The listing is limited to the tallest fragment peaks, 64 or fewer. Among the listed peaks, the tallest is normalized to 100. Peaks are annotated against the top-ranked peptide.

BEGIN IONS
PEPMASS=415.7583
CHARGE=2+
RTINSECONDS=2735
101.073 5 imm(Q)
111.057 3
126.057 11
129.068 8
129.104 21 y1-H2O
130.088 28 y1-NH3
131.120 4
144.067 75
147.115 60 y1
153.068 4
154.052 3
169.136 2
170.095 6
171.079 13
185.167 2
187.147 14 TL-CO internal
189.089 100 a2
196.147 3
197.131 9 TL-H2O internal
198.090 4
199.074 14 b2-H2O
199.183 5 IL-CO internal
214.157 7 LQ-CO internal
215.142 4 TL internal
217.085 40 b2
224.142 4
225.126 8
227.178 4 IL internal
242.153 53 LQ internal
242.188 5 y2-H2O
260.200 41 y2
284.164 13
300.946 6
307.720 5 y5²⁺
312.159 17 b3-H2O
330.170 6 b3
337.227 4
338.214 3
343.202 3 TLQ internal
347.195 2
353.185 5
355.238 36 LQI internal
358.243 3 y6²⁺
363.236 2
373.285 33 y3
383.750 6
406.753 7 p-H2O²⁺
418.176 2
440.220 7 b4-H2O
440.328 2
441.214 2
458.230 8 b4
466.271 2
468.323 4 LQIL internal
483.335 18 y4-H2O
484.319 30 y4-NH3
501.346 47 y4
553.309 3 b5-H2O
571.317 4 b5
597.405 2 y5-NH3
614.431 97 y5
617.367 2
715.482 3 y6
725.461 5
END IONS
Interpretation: DTLQILK
Chance of being right: 99%
Molecular formula: C37H67N9O12
Share of listed intensity explained: 78%
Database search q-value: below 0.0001
Observed mass: 829.502 Da

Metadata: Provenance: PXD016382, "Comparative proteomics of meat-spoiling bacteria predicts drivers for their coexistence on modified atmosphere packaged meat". The sample: material: bacterial cells; medium: meat simulation medium; time: exponential growth phase. Cleavage enzyme: trypsin. Precursors were fragmented using HCD; instrument: Q Exactive HF-X.